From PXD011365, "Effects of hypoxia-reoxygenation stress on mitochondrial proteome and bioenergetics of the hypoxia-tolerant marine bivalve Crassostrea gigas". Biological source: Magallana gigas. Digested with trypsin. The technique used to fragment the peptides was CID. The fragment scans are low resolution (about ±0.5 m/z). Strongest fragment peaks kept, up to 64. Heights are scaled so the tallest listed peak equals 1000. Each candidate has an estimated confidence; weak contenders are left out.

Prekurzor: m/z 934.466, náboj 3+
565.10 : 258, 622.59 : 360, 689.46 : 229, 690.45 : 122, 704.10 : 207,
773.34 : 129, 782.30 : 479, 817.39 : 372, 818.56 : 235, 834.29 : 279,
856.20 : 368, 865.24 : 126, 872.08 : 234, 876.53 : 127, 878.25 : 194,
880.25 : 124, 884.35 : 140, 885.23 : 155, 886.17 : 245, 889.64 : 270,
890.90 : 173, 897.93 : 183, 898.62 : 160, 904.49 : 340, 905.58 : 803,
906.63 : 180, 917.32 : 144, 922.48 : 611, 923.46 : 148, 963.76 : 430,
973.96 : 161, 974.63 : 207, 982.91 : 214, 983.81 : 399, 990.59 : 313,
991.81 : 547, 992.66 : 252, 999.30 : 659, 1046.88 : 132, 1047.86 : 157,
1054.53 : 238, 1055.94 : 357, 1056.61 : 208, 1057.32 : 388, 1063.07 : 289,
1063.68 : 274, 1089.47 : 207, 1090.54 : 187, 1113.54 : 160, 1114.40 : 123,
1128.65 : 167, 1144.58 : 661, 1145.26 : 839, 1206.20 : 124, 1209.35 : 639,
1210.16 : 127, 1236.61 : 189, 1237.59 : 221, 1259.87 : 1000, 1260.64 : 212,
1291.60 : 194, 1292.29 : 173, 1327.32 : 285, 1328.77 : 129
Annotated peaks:
m/z 1128.65: y10
m/z 622.59: y11^2
m/z 704.10: y12^2
m/z 897.93: y15^2
m/z 963.76: y16^2
m/z 999.30: y17^2
m/z 1063.07: y18^2
m/z 1144.58: y19^2
m/z 1209.35: y20^2
m/z 1259.87: y21^2
m/z 876.53: b8
m/z 922.48: b16^2
m/z 689.46: b12-18^2
m/z 834.29: y14^2 or y21-18^3
Shortlist:
1) LGLTEYQAMQEMYN(deam)GIKEIIQAEK [probable]
Modifications: deamidation on N14; Chemical formula: C123H197N29O41S2; Backbone bonds with an ion: 11 of 23; Neutral mass: 2800.376 Da; Stretches of unproven order: L1-L3, Q10-M12, G15-I16, K17-K24